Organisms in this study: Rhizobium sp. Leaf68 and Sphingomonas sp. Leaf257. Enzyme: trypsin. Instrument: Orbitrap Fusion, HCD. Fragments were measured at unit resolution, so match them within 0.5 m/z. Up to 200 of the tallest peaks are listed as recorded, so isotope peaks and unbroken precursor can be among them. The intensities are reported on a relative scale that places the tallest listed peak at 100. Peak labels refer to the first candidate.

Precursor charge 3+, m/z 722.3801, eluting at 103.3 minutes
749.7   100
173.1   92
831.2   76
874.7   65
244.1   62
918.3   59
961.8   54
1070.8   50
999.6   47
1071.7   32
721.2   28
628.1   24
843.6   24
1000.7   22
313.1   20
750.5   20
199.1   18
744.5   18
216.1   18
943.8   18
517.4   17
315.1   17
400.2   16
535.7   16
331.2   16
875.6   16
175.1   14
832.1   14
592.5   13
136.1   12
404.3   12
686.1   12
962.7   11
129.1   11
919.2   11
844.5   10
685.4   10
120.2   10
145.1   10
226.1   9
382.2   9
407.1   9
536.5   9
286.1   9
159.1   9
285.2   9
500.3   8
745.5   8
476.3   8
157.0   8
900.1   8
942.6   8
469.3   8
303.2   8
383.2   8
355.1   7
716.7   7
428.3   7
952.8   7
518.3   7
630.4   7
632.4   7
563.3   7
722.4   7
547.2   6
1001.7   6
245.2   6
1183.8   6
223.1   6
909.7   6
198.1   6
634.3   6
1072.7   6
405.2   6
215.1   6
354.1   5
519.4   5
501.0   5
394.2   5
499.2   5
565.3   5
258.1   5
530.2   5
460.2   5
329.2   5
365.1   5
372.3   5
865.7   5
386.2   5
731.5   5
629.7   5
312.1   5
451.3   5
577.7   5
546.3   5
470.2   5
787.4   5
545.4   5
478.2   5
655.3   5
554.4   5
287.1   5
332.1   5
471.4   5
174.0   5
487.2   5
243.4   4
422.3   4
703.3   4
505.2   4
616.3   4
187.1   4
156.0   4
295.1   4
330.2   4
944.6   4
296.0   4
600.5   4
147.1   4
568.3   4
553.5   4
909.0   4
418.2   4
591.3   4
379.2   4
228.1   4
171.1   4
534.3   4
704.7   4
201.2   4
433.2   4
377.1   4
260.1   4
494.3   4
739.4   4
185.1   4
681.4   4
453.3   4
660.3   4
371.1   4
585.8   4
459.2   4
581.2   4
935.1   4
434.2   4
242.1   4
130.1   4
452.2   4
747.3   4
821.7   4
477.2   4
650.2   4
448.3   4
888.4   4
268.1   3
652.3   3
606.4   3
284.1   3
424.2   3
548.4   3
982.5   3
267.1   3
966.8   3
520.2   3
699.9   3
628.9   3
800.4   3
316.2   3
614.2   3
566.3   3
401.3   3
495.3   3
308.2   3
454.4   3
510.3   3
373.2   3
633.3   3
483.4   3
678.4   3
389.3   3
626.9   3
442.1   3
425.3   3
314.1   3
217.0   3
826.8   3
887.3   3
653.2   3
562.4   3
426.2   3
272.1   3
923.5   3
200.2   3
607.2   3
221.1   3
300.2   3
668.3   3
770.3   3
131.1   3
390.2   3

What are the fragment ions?
mz,ion
175.1,y1 +R
404.3,y3 +TK
517.4,y4 +I
630.4,y5 +I
744.5,y6 +N
843.6,y7 +V
942.6,y8 +V
999.6,y9 +G
1070.8,y10 +A
1183.8,y11 +I
592.5,y11 2+
628.1,y12 2+ +A
685.4,y13 2+ +D
749.7,y15 2+ +GA
831.2,y16 2+ +Y
874.7,y17 2+ +S
918.3,y18 2+ +S
961.8,y19 2+ +S
173.1,b2 +DG
244.1,b3 +A
331.2,b4 +S
418.2,b5 +S
668.3,b7 +SY
285.2,y2-H2O
226.1,b3-H2O
313.1,b4-H2O
400.2,b5-H2O
145.1,a2
216.1,a3
136.1,Imm-Y
401.3,b5-H2O M+1
518.3,y4 M+1
745.5,y6 M+1
844.5,y7 M+1
1000.7,y9 M+1
1071.7,y10 M+1

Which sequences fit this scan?
DGASSSYGADAIAGVVNIITKR, almost certain, 99%

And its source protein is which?
TonB-dependent receptor (N4G62_16455, A0ABU5LUL4, Sphingomonas sanguinis), residues 177 to 198 (other genes whose proteins hold it: 2).

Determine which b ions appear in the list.
b2, b3, b4, b5 and b7.

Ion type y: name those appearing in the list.
y1, y3, y4, y5, y6, y7, y8, y9, y10, y11, y12, y13, y15, y16, y17, y18 and y19.

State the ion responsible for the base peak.
m/z 749.7 is assigned as y15 2+, that is, the last 15 residues (GADAIAGVVNIITKR), charge 2+.